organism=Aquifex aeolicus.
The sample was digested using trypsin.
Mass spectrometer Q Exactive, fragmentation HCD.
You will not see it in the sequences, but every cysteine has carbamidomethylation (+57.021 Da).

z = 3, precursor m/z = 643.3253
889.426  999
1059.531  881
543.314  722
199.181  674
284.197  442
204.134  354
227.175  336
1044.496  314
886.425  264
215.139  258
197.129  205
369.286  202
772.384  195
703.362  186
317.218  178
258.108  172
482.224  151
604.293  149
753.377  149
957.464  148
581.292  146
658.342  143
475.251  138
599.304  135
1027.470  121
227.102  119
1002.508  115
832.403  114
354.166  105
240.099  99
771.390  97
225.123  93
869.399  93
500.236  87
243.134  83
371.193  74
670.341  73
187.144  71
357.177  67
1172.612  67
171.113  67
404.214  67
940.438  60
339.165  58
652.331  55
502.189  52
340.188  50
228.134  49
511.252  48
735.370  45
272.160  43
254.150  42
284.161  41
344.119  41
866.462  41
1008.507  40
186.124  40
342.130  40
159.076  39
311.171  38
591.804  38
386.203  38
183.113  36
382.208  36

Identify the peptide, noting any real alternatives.
1. EIEQVATISANNDPEIGK (prob. 0.99)

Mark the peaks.
159.08 int SA, 171.11 int VA, 186.12 y2-18, 204.13 y2, 215.14 a2, 225.12 b2-18, 227.10 int PE, 228.13 int QV, 240.10 int EQ-18, 243.13 b2, 258.11 int EQ, 272.16 y5^2, 317.22 y3, 339.17 int EQV-18, 340.19 int PEI, 342.13 int DPE, 344.12 int NND, 354.17 b3-18, 357.18 int EQV, 371.19 int IEQ, 386.20 int ISAN, 482.22 b4-18, 500.24 b4, 543.31 y5, 581.29 b5-18, 599.30 b5, 652.33 b6-18, 658.34 y6, 670.34 b6, 753.38 b7-18, 771.39 b7, 772.38 y7, 866.46 b8-18, 869.40 y8-17, 886.43 y8, 940.44 y9-17, 957.46 y9, 1027.47 y10-17, 1044.50 y10
Probable second peptide in the scan: LLGIGEVEAQEK [z=2] - 227.18 b2, 284.20 b3, 404.21 y3, 475.25 y4, 604.29 y5, 703.36 y6, 832.40 y7, 889.43 y8, 1002.51 y9, 1059.53 y10, 1172.61 y11